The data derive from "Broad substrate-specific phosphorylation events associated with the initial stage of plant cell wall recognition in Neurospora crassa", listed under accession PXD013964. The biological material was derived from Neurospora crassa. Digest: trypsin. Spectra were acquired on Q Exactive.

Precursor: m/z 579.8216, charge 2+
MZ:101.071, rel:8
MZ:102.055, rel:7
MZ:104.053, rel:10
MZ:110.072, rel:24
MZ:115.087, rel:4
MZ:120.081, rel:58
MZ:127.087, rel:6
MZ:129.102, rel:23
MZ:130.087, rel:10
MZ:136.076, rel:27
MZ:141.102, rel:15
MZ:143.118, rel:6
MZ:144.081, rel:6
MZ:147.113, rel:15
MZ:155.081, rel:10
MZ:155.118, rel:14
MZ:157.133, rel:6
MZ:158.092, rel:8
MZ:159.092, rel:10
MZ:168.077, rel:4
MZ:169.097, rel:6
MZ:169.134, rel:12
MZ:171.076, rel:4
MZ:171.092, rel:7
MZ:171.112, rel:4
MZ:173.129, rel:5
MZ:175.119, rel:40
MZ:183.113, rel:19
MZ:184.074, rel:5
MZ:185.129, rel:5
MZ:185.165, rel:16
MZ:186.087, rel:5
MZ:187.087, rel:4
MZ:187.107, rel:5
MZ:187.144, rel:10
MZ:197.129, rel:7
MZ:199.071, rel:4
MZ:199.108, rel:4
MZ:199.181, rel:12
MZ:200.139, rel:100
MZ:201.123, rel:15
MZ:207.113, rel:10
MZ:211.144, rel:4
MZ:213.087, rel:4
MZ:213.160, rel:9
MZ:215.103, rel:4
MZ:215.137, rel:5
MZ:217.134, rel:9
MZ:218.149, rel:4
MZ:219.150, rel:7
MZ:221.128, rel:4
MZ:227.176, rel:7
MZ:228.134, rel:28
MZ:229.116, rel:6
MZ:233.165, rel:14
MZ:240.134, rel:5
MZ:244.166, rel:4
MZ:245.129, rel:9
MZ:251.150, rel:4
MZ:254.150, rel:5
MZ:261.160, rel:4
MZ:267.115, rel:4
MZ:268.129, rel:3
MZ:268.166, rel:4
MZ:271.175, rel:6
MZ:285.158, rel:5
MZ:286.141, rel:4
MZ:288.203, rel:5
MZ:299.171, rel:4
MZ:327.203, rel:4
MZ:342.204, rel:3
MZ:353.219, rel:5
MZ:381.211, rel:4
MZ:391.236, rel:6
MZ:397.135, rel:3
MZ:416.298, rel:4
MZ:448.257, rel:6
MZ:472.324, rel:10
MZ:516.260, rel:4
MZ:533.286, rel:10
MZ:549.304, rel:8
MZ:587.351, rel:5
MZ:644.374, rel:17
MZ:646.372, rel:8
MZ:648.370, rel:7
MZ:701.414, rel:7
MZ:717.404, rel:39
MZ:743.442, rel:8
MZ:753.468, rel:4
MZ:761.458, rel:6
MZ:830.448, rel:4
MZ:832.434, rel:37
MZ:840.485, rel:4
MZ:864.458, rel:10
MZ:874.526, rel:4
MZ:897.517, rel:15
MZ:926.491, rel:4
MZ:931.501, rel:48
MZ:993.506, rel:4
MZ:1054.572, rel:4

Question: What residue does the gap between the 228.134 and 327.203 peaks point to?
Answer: The gap is 99.069, which matches valine (V), residue mass 99.068.

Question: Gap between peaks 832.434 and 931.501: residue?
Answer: Difference 99.067, in line with valine (V) (residue mass 99.068).

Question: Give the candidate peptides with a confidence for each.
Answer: NIVDAINMLR (almost certain, 99%)

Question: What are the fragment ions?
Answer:
175.119 → y_1
288.203 → y_2
533.286 → y_4
646.372 → y_5
717.404 → y_6
832.434 → y_7
931.501 → y_8
228.134 → b_2
327.203 → b_3
158.092 → y_1-NH3
271.175 → y_2-NH3
516.260 → y_4-NH3
200.139 → a_2
286.141 → internal VDA
299.171 → internal AIN
104.053 → imm M